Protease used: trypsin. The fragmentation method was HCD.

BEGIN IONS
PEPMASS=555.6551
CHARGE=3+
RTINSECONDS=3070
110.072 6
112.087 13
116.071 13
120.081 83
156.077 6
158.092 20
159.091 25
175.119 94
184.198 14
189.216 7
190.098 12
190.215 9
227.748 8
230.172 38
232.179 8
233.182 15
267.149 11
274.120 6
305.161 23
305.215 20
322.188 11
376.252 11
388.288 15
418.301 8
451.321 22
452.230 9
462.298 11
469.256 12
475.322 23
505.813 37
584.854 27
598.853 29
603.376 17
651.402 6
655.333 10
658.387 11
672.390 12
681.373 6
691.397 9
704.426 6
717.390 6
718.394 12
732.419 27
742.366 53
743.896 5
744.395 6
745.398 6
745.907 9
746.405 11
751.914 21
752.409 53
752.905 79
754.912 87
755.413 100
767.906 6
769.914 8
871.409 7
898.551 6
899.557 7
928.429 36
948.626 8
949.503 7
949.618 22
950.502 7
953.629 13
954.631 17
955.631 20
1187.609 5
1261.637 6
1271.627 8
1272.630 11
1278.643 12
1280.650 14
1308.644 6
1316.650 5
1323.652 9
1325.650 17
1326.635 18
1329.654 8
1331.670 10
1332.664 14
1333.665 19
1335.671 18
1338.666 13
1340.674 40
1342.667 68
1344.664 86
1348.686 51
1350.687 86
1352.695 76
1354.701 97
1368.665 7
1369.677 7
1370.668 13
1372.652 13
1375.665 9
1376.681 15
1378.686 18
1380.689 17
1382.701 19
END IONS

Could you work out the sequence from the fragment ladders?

Given a precursor m/z of 555.6551 and a charge of 3+, the neutral mass equals 1663.943 Da.

From a start of water plus a proton (19.018), the y ions read from the C-terminal end:
y1 175.119: +156.101 = R
y2 322.188: +147.069 = F
y3 469.256: +147.068 = F
y4 655.333: +186.077 = W
y5 742.366: +87.033 = S
y6 871.409: +129.043 = E
y7 928.429: +57.020 = G
Between the last y ion and the whole peptide (MH+): 736.52 = K(+304.21) with the terminal +304.21

Match: [+304.2071]-K[+304.2071]GESWFFR, calculated mass 1663.933 Da.

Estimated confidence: 99%
Peak labels: immonium R-NH3 (112.087) | immonium F (120.081) | y1-NH3 (158.092) | immonium W (159.091) | y1 (175.119) | y2-NH3 (305.161) | tag ion (305.215) | y2 (322.188) | y3-NH3 (452.230) | b3 2+ (462.298) | y3 (469.256) | b4 2+ (505.813) | b5 2+ (598.853) | y4 (655.333) | b6 2+ (672.390) | y5 (742.366) | b7 2+ (745.907) | b7 2+ isotope (746.405) | y6 (871.409) | y7 (928.429)